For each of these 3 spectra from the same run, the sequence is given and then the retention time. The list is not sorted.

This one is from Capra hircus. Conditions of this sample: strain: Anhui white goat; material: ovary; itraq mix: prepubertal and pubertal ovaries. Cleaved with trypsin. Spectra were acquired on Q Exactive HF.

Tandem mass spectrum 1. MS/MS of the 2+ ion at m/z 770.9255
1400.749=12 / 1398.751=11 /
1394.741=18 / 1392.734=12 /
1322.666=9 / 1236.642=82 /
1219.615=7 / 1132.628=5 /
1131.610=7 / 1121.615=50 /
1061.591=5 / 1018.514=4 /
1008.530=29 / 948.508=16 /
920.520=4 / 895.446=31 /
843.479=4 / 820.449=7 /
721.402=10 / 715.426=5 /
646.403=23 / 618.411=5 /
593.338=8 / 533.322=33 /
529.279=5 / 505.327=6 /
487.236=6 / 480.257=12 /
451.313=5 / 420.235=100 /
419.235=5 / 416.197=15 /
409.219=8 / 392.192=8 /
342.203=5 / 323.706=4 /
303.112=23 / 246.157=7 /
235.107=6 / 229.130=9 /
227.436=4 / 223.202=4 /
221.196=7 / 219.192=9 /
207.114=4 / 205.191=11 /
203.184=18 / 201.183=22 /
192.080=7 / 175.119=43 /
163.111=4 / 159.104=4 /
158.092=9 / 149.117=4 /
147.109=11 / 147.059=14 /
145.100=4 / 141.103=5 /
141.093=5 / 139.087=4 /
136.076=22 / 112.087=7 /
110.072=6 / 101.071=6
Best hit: (+304.21)-DIIC(+71.04)QIAYAR
Confidence in the match: 90%
Annotation: 101.071 = Imm-Q | 112.087 = Imm-R-NH3 | 136.076 = Imm-Y | 158.092 = y1-NH3 | 175.119 = y1 | 207.114 = AY-CO internal | 229.130 = y2-NH3 | 235.107 = AY internal | 246.157 = y2 | 303.112 = C(+71.04)Q internal | 392.192 = y3-NH3 | 409.219 = y3 | 416.197 = IC(+71.04)Q internal | 420.235 = b1 | 480.257 = y4 | 487.236 = C(+71.04)QIA internal | 505.327 = a2 | 529.279 = IIC(+71.04)Q internal | 533.322 = b2 | 593.338 = y5 | 618.411 = a3 | 646.403 = b3 | 721.402 = y6 | 820.449 = b4 | 895.446 = y7 | 920.520 = a5 | 948.508 = b5 | 1008.530 = y8 | 1061.591 = b6 | 1121.615 = y9 | 1132.628 = b7
RT: 46.1 min

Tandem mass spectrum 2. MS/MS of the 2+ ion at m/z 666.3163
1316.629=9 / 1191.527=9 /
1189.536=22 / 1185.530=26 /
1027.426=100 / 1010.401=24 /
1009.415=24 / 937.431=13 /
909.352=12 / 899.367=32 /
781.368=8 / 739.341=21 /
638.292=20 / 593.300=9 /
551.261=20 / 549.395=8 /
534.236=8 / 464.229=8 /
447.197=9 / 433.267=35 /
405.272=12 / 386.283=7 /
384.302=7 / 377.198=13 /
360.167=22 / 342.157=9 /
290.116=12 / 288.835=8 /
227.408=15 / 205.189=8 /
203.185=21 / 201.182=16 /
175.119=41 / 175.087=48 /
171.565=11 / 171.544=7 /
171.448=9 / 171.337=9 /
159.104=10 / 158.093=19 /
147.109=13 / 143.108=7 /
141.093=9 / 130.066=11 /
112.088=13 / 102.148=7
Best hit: (+304.21)-QC(+57.02)TSSSW(+15.99)R
Confidence in the match: 90%
Annotation: 112.088 = Imm-R-NH3 | 158.093 = y1-NH3 | 175.119 = y1 | 360.167 = y2-NH3 | 377.198 = y2 | 405.272 = a1 | 433.267 = b1 | 447.197 = y3-NH3 | 464.229 = y3 | 534.236 = y4-NH3 | 551.261 = y4 | 593.300 = b2 | 638.292 = y5 | 739.341 = y6 | 781.368 = b4 | 899.367 = y7 | 937.431 = b6-H2O
RT: 21.2 min

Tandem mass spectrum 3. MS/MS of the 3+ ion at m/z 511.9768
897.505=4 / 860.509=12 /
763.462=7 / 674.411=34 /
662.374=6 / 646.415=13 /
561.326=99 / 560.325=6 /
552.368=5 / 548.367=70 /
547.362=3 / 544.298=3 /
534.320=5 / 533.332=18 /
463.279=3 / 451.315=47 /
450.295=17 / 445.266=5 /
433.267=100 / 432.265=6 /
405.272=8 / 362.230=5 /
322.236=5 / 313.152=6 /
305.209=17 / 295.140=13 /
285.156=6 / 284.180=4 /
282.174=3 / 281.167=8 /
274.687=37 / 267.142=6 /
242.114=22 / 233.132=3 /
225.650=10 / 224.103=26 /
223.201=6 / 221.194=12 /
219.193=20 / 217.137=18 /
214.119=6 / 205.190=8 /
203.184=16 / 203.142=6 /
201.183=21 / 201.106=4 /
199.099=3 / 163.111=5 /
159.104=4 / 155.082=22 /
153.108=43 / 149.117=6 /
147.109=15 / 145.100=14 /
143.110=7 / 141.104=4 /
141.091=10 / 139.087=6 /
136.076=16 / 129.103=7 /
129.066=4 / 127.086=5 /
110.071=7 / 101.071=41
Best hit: (+304.21)-QQLPGSAPK(+304.21)
Confidence in the match: 99%
Annotation: 101.071 = Imm-Q | 127.086 = PG-CO internal | 155.082 = PG internal | 224.103 = PGS-H2O internal | 242.114 = PGS internal | 274.687 = y2++ | 305.209 = whole tag | 405.272 = a1 | 433.267 = b1 | 451.315 = y1 | 533.332 = a2 | 544.298 = b2-NH3 | 548.367 = y2 | 561.326 = b2 | 646.415 = a3 | 674.411 = b3 | 763.462 = y5 | 860.509 = y6 | 897.505 = b6-H2O
RT: 27.5 min